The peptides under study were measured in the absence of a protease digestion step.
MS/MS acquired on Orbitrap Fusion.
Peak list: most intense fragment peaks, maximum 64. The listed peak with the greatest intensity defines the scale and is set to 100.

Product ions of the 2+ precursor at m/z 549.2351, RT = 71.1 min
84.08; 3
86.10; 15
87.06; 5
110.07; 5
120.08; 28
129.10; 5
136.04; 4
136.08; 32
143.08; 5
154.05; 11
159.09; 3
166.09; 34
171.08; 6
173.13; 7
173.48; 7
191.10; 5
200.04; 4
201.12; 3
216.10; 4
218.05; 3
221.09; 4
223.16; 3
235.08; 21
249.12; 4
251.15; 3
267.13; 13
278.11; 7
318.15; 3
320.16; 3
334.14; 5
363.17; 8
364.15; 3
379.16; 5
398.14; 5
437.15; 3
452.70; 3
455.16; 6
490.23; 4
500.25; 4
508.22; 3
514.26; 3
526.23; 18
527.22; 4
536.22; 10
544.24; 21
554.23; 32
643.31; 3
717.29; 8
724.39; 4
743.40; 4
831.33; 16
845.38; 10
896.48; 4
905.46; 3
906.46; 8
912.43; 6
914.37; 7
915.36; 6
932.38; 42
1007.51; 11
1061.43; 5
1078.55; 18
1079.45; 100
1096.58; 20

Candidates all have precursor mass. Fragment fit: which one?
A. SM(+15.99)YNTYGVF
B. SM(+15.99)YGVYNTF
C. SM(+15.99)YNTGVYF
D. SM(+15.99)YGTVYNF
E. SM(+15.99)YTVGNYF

Choice B, SM(+15.99)YGVYNTF.

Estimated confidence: firm
Assigned peaks:
imm. N	87.06
imm. F	120.08
imm. Y	136.08
y(1)	166.09
b(2)-CH4SO	171.08
internal NT	216.10
internal YG	221.09
b(2)	235.08
y(2)-H2O	249.12
y(2)	267.13
internal YN	278.11
internal YGV	320.16
b(3)-CH4SO	334.14
y(3)-H2O	363.17
y(3)-NH3	364.15
internal YNT	379.16
b(3)	398.14
b(4)-H2O	437.15
b(4)	455.16
b(5)-CH4SO	490.23
y(4)-H2O	526.23
y(4)-NH3	527.22
b(5)-H2O	536.22
y(4)	544.24
b(5)	554.23
y(5)	643.31
b(6)	717.29
b(7)	831.33
y(7)-H2O	845.38
b(8)-H2O	914.37
b(8)-NH3	915.36
b(8)	932.38